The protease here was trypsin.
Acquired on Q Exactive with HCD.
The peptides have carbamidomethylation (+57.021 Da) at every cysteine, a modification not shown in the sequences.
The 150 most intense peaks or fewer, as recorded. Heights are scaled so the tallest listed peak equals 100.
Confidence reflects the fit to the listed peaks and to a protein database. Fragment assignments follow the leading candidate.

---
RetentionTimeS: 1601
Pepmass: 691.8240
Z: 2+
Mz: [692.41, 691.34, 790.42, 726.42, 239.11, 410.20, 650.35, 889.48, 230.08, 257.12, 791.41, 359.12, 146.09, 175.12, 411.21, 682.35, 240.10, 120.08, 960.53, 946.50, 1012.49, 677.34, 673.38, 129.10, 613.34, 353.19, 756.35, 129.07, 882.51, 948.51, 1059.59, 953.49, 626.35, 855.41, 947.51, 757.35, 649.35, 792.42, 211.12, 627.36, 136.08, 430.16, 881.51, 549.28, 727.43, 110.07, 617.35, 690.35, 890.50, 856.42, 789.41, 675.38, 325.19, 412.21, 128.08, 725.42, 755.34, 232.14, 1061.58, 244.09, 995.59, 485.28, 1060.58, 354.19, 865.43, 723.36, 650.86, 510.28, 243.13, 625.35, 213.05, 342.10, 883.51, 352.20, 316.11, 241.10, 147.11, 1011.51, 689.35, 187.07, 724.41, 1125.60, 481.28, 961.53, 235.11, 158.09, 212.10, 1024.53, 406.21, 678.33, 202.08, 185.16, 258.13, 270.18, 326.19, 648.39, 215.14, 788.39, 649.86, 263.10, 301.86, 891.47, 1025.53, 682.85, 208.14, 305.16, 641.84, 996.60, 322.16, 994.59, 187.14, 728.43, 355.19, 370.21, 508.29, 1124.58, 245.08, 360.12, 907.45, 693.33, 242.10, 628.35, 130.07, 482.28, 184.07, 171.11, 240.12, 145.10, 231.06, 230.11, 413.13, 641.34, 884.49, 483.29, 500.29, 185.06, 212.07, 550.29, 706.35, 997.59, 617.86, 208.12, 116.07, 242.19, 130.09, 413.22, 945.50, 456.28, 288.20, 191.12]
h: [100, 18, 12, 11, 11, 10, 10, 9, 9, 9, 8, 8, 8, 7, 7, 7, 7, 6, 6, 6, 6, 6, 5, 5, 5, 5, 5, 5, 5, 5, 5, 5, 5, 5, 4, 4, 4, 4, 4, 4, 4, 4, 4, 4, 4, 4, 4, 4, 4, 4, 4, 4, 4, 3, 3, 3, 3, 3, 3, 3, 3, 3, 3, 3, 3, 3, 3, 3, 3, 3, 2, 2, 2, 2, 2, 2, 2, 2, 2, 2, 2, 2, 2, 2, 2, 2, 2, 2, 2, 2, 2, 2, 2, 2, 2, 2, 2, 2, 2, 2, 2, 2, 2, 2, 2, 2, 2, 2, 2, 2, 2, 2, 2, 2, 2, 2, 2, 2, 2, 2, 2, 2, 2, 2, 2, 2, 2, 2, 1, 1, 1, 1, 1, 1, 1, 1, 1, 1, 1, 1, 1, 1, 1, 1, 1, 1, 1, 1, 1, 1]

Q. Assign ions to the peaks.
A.
m/z 175.12: y1 +R
m/z 322.16: y2 +M(+15.99)
m/z 549.28: y4 +QV
m/z 677.34: y5 +Q
m/z 790.42: y6 +L
m/z 953.49: y7 +Y
m/z 1024.53: y8 +A
m/z 230.08: b2 +ND
m/z 359.12: b3 +E
m/z 430.16: b4 +A
m/z 158.09: y1-NH3
m/z 485.28: y4-CH4SO
m/z 613.34: y5-CH4SO
m/z 889.48: y7-CH4SO
m/z 960.53: y8-CH4SO
m/z 212.07: b2-H2O
m/z 213.05: b2-NH3
m/z 342.10: b3-NH3
m/z 413.13: b4-NH3
m/z 202.08: a2
m/z 136.08: immonium Y
m/z 360.12: b3 iso1
m/z 550.29: y4 iso1
m/z 961.53: y8-CH4SO iso1
m/z 1025.53: y8 iso1

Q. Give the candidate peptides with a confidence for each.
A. NDEAYLQQVM(+15.99)R
Conf.: 0.99
Runners-up: nothing close

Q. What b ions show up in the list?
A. b2, b3 and b4.